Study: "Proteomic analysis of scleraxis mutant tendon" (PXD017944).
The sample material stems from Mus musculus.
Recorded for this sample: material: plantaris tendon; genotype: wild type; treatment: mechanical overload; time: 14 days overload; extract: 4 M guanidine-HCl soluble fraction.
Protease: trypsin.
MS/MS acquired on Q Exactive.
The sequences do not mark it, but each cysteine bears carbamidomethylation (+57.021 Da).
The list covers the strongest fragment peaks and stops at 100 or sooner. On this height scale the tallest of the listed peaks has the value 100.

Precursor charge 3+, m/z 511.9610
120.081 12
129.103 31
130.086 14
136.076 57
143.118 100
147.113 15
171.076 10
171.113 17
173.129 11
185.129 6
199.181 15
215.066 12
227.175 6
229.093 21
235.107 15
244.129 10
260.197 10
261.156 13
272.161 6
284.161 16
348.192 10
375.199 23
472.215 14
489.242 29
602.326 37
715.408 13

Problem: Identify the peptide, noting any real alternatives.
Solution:
* GLTSLYALILNNNK, secure

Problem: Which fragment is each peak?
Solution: y(1)-H2O (129.103) | y(1)-NH3 (130.086) | imm. Y (136.076) | a(2) (143.118) | y(1) (147.113) | b(2) (171.113) | internal-AL (185.129) | internal-LI-CO (199.181) | internal-LI (227.175) | internal-NN (229.093) | internal-YA (235.107) | y(2)-NH3 (244.129) | y(2) (261.156) | b(3) (272.161) | internal-LYA (348.192) | y(3) (375.199) | y(4)-NH3 (472.215) | y(4) (489.242) | y(5) (602.326) | y(6) (715.408)

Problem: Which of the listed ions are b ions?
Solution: b2 and b3.